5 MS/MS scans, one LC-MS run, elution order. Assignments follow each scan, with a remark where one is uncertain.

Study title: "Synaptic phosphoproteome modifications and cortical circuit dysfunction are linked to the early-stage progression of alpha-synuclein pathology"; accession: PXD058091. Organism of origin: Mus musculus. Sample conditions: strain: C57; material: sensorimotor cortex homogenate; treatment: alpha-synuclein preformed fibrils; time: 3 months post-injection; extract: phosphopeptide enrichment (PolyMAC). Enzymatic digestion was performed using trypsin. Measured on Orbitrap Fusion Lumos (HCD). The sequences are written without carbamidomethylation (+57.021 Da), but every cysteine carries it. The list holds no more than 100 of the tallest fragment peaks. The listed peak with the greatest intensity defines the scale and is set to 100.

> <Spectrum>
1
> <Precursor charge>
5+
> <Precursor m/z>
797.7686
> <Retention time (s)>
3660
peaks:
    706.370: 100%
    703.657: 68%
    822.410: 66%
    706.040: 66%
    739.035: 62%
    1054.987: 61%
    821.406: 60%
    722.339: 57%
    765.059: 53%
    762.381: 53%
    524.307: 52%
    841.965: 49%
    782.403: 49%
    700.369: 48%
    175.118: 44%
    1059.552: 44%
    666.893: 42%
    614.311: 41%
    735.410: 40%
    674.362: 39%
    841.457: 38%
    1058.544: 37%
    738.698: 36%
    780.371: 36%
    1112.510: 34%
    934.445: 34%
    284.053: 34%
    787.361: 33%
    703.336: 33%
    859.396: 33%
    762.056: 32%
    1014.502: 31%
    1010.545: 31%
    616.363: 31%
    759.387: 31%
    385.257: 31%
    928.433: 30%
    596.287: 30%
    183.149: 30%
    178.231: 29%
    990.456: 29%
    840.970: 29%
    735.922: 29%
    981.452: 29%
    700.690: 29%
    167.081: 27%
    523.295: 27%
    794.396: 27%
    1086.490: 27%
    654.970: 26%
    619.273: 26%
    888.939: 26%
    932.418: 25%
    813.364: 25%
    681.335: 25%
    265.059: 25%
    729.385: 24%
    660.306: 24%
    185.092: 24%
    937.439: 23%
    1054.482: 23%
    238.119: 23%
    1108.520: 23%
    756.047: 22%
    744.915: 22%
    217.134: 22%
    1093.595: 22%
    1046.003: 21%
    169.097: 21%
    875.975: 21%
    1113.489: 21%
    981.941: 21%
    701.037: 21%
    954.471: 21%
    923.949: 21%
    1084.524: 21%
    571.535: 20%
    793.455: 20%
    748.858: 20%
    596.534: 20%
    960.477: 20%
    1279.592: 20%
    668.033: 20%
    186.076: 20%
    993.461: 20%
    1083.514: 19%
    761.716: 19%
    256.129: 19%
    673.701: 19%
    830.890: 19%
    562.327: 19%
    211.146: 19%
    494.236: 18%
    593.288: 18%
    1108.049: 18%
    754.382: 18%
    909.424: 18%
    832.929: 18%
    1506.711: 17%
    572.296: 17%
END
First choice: IAKT[+79.9663]PS[+79.9663]PPEEPSPLPS[+79.9663]PTAS[+79.9663]PNHTLAPASPAPVRPR - unlikely, 35% or IAKT[+79.9663]PS[+79.9663]PPEEPS[+79.9663]PLPSPTAS[+79.9663]PNHTLAPASPAPVRPR - unlikely, 20% or IAKT[+79.9663]PS[+79.9663]PPEEPS[+79.9663]PLPS[+79.9663]PTASPNHTLAPASPAPVRPR - unlikely, 15% or IAKT[+79.9663]PS[+79.9663]PPEEPSPLPS[+79.9663]PT[+79.9663]ASPNHTLAPASPAPVRPR - unlikely, 5% or something unlisted - unlikely, 25%
Positional isomers that this scan does not fully resolve.
Measured neutral mass: 3983.807 Da
Peaks accounted for for the leading candidate:
175.118	y1+
524.307	y10++
616.363	y12++
666.893	y13++
735.410	y14++
840.970	y16++
706.370	y20+++
494.236	b4+
660.306	b6-H3PO4+
1112.510	b10-H3PO4+
1506.711	b14-H3PO4+

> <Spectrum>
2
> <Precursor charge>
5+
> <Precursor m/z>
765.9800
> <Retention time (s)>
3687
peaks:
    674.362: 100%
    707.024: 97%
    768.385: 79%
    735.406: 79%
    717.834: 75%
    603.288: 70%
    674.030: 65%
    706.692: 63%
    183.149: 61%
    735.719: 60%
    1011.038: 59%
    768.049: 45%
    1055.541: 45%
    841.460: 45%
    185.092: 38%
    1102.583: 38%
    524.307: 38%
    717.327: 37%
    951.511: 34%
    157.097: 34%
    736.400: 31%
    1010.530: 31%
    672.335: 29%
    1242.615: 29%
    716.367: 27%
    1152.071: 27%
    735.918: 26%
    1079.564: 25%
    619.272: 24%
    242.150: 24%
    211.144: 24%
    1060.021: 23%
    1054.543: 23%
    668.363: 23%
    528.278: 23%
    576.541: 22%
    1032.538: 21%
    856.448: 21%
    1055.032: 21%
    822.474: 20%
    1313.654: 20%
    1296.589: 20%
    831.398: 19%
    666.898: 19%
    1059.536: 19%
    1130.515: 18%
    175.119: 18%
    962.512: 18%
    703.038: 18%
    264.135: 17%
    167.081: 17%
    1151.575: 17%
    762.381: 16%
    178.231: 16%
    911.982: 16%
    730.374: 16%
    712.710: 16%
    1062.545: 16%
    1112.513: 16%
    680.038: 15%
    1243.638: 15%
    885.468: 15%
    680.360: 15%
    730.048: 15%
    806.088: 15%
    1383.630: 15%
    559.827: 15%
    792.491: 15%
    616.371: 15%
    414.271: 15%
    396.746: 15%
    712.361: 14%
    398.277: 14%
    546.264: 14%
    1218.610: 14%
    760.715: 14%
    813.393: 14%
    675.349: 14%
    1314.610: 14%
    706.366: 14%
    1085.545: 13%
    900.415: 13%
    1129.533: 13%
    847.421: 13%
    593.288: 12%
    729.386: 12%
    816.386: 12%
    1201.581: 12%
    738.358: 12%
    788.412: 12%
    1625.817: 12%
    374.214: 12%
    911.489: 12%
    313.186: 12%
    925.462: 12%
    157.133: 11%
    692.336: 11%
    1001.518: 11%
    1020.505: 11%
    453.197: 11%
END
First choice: IAKTPS[+79.9663]PPEEPSPLPS[+79.9663]PTASPN[+0.9840]HTLAPASPAPVRPR - probable, 90%
Modifications: phosphorylation on S6, phosphorylation on S16 and deamidation on N22
Precursor mass error: +2.5 ppm
Measured neutral mass: 3824.864 Da
Order not fixed by the main ion series: I1-T4, P5-E10, P11-S12, P13-L14, P15-S16, P17-S20, P21-H23, P27-S29, P30-P35
Peaks accounted for:
175.119	y1+
792.491	y7+
396.746	y7++
524.307	y10++
559.827	y11++
616.371	y12++
666.898	y13++
841.460	y16++
680.038	y20+++
1151.575	y22++
768.049	y22+++
414.271	b4+
1130.515	b10+
1314.610	b12+
911.489	y18-H2O++
911.982	y18-NH3++
962.512	y19-NH3++
1010.530	y20-H2O++
1011.038	y20-NH3++
1102.583	y22-H3PO4++
1032.538	b10-H3PO4+
1112.513	b10-H2O+
1296.589	b12-H2O+
157.133	a2+
762.381	precursor-H2O^5
453.197	int(PPEE)
768.385	y22+++ isotope
1152.071	y22++ isotope

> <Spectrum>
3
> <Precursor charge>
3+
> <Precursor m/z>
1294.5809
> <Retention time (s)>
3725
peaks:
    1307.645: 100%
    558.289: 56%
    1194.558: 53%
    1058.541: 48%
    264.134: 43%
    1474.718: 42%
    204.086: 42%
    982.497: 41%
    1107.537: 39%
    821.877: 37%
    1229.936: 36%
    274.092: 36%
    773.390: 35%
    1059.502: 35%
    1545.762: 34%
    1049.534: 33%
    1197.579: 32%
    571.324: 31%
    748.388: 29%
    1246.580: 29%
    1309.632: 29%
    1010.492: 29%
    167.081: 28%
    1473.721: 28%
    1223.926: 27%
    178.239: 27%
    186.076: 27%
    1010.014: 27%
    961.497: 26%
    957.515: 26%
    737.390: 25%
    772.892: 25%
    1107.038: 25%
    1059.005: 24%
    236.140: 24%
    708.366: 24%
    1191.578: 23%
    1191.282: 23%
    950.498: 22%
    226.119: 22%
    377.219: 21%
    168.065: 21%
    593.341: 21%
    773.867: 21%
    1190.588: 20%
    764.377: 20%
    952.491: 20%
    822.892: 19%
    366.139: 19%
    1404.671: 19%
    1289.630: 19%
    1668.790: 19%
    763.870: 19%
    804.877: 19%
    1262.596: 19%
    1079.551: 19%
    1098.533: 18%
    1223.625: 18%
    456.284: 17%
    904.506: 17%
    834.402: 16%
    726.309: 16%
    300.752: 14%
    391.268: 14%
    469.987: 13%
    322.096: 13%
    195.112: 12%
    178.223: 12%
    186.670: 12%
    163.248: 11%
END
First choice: VKEVHDELEDLPS[+79.9663]PPPPLS[+79.9663]PPPTTS[+79.9663]PHKQTEDK - likely, 70% or VKEVHDELEDLPS[+79.9663]PPPPLS[+79.9663]PPPT[+79.9663]TSPHKQTEDK - unlikely, 10% or VKEVHDELEDLPS[+79.9663]PPPPLS[+79.9663]PPPTT[+79.9663]SPHKQTEDK - unlikely, 5%
Positional isomers that this scan does not fully resolve.
Organism: Mus musculus
Measured neutral mass: 3880.721 Da
Peaks accounted for for the leading candidate:
748.388	y6+
982.497	y8+
821.877	y14++
456.284	b4+
593.341	b5+
708.366	b6+
950.498	b8+
1079.551	b9+
1194.558	b10+
1307.645	b11+
772.892	y14-H3PO4++
1107.038	y20-H3PO4++
1289.630	b11-H2O+
1473.721	b13-H3PO4+
773.390	y14-H3PO4++ isotope
1107.537	y20-H3PO4++ isotope
1474.718	b13-H3PO4+ isotope

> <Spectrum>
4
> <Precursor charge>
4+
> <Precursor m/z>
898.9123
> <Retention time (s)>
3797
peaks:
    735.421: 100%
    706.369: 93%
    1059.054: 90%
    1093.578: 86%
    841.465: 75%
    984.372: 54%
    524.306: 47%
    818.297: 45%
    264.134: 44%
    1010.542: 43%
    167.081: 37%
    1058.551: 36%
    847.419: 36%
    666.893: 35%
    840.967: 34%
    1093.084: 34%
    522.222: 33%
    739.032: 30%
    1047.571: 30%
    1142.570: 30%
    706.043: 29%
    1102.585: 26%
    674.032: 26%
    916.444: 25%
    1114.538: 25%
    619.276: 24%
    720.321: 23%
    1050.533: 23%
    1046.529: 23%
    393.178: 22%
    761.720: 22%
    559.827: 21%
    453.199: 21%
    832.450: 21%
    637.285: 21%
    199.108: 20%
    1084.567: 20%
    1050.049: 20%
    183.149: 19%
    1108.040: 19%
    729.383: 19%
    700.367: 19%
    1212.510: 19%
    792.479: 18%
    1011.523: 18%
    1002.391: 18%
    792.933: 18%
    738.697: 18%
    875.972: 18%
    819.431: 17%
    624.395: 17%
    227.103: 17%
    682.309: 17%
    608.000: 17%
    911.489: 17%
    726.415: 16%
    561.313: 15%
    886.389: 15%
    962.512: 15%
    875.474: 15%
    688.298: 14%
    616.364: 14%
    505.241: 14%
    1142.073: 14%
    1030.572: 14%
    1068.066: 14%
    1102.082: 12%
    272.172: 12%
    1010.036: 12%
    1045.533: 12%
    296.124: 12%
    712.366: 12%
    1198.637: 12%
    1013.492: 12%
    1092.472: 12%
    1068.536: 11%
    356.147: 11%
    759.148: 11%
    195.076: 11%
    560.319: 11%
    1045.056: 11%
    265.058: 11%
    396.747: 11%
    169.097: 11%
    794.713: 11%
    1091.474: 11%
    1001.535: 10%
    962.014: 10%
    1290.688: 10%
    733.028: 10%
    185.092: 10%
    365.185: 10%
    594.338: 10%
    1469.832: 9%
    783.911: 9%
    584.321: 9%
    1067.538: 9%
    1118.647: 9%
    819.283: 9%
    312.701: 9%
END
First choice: TPS[+79.9663]PPEEPSPLPS[+79.9663]PTAS[+79.9663]PNHTLAPASPAPVRPR - likely, 75% or TPS[+79.9663]PPEEPS[+79.9663]PLPSPTAS[+79.9663]PNHTLAPASPAPVRPR - unlikely, 5% or T[+79.9663]PSPPEEPSPLPS[+79.9663]PTAS[+79.9663]PNHTLAPASPAPVRPR - unlikely, 5%
Positional isomers that this scan does not fully resolve.
Measured neutral mass: 3591.620 Da
Peaks accounted for for the leading candidate:
272.172	y2+
624.395	y5+
312.701	y5++
792.479	y7+
396.747	y7++
524.306	y10++
1118.647	y11+
559.827	y11++
616.364	y12++
666.893	y13++
1469.832	y14+
735.421	y14++
840.967	y16++
1059.054	y20++
706.369	y20+++
199.108	b2+
818.297	b7+
1002.391	b9+
1212.510	b11+
1030.572	y10-NH3+
726.415	y14-H2O++
832.450	y16-NH3++
875.474	y17-H3PO4++
1010.036	y20-H3PO4++
1050.533	y20-NH3++
1142.073	y22-H3PO4++
365.185	b4-H3PO4+
720.321	b7-H3PO4+
984.372	b9-H2O+
1114.538	b11-H3PO4+
356.147	int(PEE)
453.199	int(PPEE)
637.285	int(PPEEPS)
875.972	y17-H3PO4++ isotope
1142.570	y22-H3PO4++ isotope

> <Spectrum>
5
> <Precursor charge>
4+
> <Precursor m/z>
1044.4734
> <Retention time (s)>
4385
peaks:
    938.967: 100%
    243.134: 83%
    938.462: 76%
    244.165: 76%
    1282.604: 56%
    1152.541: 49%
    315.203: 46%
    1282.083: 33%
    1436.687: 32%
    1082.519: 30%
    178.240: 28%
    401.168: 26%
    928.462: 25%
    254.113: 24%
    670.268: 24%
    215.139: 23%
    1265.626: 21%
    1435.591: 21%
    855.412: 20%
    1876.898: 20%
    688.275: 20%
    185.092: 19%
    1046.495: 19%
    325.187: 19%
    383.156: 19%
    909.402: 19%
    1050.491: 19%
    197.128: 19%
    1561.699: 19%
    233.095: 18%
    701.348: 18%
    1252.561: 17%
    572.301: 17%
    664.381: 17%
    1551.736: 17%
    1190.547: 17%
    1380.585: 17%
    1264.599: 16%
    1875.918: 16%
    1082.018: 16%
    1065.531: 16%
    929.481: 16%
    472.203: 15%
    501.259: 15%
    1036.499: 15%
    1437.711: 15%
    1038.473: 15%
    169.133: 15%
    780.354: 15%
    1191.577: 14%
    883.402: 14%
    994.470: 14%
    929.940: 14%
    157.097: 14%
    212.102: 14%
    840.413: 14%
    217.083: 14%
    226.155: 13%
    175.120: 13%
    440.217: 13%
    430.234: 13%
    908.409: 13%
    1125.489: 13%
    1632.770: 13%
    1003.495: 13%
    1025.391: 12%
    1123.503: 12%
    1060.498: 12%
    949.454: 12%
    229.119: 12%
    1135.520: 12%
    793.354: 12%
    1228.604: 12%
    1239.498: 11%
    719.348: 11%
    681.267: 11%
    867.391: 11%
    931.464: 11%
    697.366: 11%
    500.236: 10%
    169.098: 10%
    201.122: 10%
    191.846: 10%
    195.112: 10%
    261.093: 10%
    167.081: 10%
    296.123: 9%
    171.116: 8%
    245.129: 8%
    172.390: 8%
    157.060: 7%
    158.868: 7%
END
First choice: IELPNS[+79.9663]TSTEVEMTPSSEASEPVQNGN[+0.9840]LSHNIEAADAPK - likely, 65% or IELPNS[+79.9663]TSTEVEMTPSSEASEPVQN[+0.9840]GNLSHNIEAADAPK - unlikely, 25%
Organism: Mus musculus
Measured neutral mass: 4173.864 Da
Peaks accounted for for the leading candidate:
244.165	y2+
315.203	y3+
430.234	y4+
501.259	y5+
572.301	y6+
701.348	y7+
928.462	y9+
1065.531	y10+
1265.626	y12+
1437.711	y14+
719.348	y14++
1551.736	y15+
840.413	y16++
1875.918	y18+
938.462	y18++
1046.495	y20++
1082.018	y21++
1282.083	y25++
243.134	b2+
1380.585	b12+
226.155	y2-H2O+
1135.520	y11-NH3+
929.940	y18-NH3++
994.470	y19-NH3++
1282.604	b12-H3PO4+
215.139	a2+
325.187	int(LPN)
401.168	int(PSSE)
472.203	int(PSSEA)
938.967	y18++ isotope
1082.519	y21++ isotope